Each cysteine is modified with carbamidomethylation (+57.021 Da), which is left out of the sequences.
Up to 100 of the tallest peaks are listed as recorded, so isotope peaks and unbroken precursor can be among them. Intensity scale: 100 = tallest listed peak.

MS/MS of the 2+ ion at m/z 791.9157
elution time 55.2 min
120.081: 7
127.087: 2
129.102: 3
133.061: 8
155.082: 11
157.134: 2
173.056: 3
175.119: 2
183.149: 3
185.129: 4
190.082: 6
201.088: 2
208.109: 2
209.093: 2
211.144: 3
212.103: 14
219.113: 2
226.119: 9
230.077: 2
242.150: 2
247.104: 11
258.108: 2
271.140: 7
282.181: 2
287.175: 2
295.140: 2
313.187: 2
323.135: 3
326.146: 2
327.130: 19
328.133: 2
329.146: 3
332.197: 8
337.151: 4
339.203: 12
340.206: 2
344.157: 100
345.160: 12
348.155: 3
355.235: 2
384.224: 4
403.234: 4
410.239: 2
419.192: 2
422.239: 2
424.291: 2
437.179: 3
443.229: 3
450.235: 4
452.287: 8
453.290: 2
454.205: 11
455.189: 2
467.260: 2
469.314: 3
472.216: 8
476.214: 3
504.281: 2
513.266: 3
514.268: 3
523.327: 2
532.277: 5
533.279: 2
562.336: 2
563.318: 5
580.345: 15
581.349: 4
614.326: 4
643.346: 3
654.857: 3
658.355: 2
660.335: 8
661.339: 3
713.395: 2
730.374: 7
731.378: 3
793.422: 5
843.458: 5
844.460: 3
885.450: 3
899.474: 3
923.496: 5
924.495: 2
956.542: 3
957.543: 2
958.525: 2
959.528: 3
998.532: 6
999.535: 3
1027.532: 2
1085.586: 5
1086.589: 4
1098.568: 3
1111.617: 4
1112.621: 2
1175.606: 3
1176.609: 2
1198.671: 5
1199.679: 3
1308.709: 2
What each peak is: 133.061 y1 +N, 190.082 y2 +G, 247.104 y3 +G, 344.157 y4 +P, 472.216 y5 +Q, 923.496 y9, 185.129 b2 +AL, 332.197 b3 +F, 403.234 b4 +A, 532.277 b5 +E, 660.335 b6 +Q, 885.450 b8 +PQ, 998.532 b9 +L, 1111.617 b10 +I, 173.056 y2-NH3, 230.077 y3-NH3, 326.146 y4-H2O, 327.130 y4-NH3, 455.189 y5-NH3, 514.268 b5-H2O, 157.134 a2, 504.281 a5, 127.087 int PG-CO, 155.082 int PG, 201.088 int AE, 212.103 int PGG, 219.113 int FA, 226.119 int QP, 242.150 int QL, 258.108 int EQ, 329.146 int AEQ, 339.203 int PQL, 348.155 int FAE, 355.235 int QLI, 452.287 int PQLI, 467.260 int QPQL, 476.214 int FAEQ, 580.345 int PQLIQ, 120.081 F immonium, 328.133 y4-NH3 isotope, 340.206 int PQL isotope, 345.160 y4 isotope, 453.290 int PQLI isotope, 533.279 b5 isotope, 581.349 int PQLIQ isotope, 661.339 b6 isotope, 924.495 y9 isotope, 999.535 b9 isotope, 1112.621 b10 isotope
Candidate: ALFAEQPQLIQPGGN (prob. 0.99)
Modified residues: none; Elemental formula: C71H111N19O22; Calculated monoisotopic mass: 1581.8151 Da; Precursor error: +1.1 ppm; Bond coverage: 12 of 14; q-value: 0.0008; Organism: Synechocystis sp.; Specificity: one end was not made by the enzyme; Residues whose order the peaks leave open: A1-L2, P7-Q8

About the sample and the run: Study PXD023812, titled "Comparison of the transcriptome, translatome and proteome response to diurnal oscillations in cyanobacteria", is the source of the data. The sample comes from Synechocystis sp. PCC 6803 substr. GT-I. Bead-beating lysis in 8 M urea/TEAB, DTT/CAA reduction-alkylation, Lys-C then trypsin digestion, C18 Sep-Pak cleanup; nanoLC on 50 cm C18 column, 90 min gradient, Q Exactive HF data-dependent Top 8 acquisition. Experimental condition: strain: PCC 6803 substrain GT-I; material: cells; medium: BG-11; setting: turbidostat photobioreactor, artificial day-night light regime, 7% CO2. Enzyme used for proteolysis: trypsin. Mass spectrometer Q Exactive HF, fragmentation HCD.